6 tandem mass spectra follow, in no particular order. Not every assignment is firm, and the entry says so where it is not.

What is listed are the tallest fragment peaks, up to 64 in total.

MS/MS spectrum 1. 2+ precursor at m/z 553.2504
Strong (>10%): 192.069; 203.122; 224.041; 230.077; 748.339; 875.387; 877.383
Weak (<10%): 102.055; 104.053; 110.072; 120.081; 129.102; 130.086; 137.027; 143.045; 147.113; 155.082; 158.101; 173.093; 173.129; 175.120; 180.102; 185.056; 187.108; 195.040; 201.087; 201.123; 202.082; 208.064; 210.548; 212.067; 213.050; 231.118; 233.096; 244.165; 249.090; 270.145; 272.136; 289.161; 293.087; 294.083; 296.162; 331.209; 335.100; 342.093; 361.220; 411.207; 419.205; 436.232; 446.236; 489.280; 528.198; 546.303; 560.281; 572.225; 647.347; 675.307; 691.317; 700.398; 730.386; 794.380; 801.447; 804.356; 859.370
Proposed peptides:
* MVAEDNN(+0.98)GVR (prob. 95%)
Monoisotopic mass: 1104.4870 Da; Matched intensity: 16%; Order not shown by the fragments: M1-V2, G8-V9
Marked peaks: a2 = 203.122, y8 = 875.387, y1 = 175.120, y3 = 331.209, imm M = 104.053, b2 = 231.118, y5 = 560.281, y6 = 675.307, imm E = 102.055, y7 = 804.356, y4 = 446.236

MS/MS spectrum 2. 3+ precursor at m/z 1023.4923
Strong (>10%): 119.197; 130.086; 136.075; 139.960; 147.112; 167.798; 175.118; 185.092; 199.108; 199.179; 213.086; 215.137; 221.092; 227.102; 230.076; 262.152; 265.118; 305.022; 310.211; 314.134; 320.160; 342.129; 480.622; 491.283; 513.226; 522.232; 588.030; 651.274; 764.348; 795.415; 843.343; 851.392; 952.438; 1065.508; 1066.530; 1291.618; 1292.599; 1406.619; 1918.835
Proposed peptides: unidentified

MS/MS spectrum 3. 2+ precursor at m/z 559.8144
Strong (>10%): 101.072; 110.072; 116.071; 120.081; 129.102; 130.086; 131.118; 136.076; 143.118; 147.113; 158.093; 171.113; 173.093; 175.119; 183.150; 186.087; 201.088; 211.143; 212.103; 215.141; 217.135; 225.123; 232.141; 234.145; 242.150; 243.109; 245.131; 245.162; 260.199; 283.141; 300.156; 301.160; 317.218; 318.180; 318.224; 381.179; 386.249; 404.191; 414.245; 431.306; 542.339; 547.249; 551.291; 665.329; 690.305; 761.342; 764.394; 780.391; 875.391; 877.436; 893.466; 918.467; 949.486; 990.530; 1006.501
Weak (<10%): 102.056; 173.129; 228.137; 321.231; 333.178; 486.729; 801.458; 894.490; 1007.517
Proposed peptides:
* KPLFSVEE(+14.02)R (prob. 75%)
Marked peaks: imm F = 120.081, y8 = 990.530, y6 = 780.391, y2 = 318.180, y7 = 893.466, y1 = 175.119, parent-NH3^2 = 551.291, y1-NH3 = 158.093, b3-H2O = 321.231, imm E = 102.056, b7 = 801.458

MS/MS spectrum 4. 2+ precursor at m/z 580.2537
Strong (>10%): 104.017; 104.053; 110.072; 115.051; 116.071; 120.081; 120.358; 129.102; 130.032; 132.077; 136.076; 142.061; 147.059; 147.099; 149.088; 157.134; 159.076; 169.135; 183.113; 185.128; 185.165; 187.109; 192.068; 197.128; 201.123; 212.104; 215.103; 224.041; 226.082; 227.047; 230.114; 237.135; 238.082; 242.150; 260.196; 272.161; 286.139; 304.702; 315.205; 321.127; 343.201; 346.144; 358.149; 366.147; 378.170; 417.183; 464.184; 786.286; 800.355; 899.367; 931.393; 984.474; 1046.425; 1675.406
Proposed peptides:
* IAGTM(+15.99)YMDEI (prob. 35%)
* IAGTMYM(+15.99)DEI (prob. 35%)
The site of the modification is ambiguous.
Marked peaks for the first candidate: imm Y = 136.076, AGT internal = 230.114, a2 = 157.134, b3 = 242.150, y9 = 1046.425, b2 = 185.128, a4 = 315.205, b4 = 343.201, imm M = 104.053, b8 = 899.367, AGT-H2O internal = 212.104

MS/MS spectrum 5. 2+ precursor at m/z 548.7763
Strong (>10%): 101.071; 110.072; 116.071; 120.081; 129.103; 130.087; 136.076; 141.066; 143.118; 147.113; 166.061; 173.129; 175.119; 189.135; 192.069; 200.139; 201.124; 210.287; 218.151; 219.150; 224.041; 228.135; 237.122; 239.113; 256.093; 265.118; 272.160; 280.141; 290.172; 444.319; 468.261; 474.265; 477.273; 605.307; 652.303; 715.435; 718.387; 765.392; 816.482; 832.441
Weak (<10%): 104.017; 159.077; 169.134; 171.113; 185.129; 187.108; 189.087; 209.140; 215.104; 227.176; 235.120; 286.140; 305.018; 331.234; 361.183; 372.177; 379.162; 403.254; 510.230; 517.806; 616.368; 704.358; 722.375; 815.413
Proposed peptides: no peptide assigned

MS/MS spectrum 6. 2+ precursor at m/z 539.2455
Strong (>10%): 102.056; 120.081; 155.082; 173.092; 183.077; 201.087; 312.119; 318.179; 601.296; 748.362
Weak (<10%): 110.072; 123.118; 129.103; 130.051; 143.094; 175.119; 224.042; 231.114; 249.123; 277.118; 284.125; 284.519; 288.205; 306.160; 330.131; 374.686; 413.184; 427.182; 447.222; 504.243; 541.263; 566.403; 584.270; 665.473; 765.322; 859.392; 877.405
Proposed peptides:
* EAEFPGEE(+14.02)R (prob. 85%)
Monoisotopic mass: 1076.4775 Da; Matched intensity: 89%; Order not shown by the fragments: E1-A2
Marked peaks: y5 = 601.296, imm F = 120.081, b2-H2O = 183.077, y6 = 748.362, a2 = 173.092, a1 = 102.056, y2 = 318.179, PG internal = 155.082, b3-H2O = 312.119, b2 = 201.087, y7 = 877.405, y4 = 504.243, b3 = 330.131, PGE internal = 284.125, y1 = 175.119, y5-NH3 = 584.270, EF-CO internal = 249.123, EF internal = 277.118, y3 = 447.222, y6^2 = 374.686, y7-H2O = 859.392, PGEE(+14.02) internal = 427.182

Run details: The origin of the sample is Bacillus subtilis subsp. subtilis str. 168. Digestion enzyme: trypsin. Acquired on Q Exactive.